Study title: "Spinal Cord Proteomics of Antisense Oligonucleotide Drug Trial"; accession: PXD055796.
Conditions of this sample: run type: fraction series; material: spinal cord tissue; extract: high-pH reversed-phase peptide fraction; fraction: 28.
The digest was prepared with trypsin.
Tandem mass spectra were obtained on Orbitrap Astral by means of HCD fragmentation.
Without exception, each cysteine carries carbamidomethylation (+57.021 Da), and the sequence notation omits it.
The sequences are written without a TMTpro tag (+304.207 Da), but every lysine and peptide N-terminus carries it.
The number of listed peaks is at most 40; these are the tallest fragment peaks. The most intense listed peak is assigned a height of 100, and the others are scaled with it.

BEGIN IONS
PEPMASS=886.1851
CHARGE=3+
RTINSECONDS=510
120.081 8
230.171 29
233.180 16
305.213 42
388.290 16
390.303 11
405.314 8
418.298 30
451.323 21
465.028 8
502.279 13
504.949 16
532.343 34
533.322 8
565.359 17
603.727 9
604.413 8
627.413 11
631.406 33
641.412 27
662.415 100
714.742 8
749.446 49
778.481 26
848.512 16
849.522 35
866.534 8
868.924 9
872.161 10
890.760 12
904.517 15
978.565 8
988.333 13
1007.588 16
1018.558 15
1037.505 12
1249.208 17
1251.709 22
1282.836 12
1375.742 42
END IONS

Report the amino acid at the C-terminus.
Lysine, symbol K.

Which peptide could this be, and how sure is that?
* LNVFAKPEATEVSPNK (near certain, 99%)

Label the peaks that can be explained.
451.32 y1 | 565.36 y2 | 662.42 y3 | 749.45 y4 | 848.51 y5 | 1375.74 y10 | 904.52 y11²⁺ | 418.30 b1 | 532.34 b2 | 631.41 b3 | 778.48 b4 | 849.52 b5 | 641.41 b6²⁺ | 390.30 a1 | 120.08 imm. F | 305.21 cleaved tag

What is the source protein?
Basal cell adhesion molecule (BCAM, P50895), residues 141 to 156.

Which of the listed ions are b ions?
b1, b2, b3, b4, b5 and b6.

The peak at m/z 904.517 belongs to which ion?
m/z 904.517, ion y11²⁺, the last 11 residues (KPEATEVSPNK), charge 2+.